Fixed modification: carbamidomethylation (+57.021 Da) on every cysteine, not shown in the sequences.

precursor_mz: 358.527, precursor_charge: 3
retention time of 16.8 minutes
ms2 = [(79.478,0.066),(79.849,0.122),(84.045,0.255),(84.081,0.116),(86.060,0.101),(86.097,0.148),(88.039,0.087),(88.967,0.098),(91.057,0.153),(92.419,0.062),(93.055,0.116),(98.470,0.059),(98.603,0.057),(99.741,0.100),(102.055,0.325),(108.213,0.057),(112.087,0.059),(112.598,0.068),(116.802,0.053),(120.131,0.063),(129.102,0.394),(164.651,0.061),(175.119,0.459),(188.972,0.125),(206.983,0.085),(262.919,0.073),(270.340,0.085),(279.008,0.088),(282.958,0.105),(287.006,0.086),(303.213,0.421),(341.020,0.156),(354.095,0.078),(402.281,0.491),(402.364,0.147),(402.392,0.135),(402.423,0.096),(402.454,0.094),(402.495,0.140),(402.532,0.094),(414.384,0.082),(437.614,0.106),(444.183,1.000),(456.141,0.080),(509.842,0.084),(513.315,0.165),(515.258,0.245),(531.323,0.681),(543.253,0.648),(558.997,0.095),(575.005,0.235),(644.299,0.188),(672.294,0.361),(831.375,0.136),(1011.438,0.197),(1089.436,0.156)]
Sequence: DRDGVEVKR - 99%
Molecular formula: C43H76N16O16 | Calculated monoisotopic mass: 1072.5625 Da | Explained intensity: 55% | Backbone bonds with an ion: 5 of 8 | Neutral mass: 1072.559 Da
Peak identities:
y1: 175.119
y2: 303.213
y3: 402.281
y4: 531.323
b4: 444.183
b5: 543.253
b6: 672.294
y4-18: 513.315
a1: 88.039
a5: 515.258
a6: 644.299
imm(E-18): 84.045
imm(K-17): 84.081
imm(E): 102.055
imm(R-17): 112.087

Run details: The origin of the sample is Schistosoma mansoni. Reanalysis of shotgun proteomics data from dissected esophageal fragments of adult Schistosoma mansoni worms, aimed at characterising esophageal gland proteins (such as MEG proteins) as potential vaccine antigens. The original design compared esophageal fragments with the posterior male body as a reference proteome. Sample conditions: material: esophageal fragment of adult worm; time: adult, 45 days after mouse infection. The peptides result from digestion with trypsin. Instrument for these spectra: Q Exactive HF.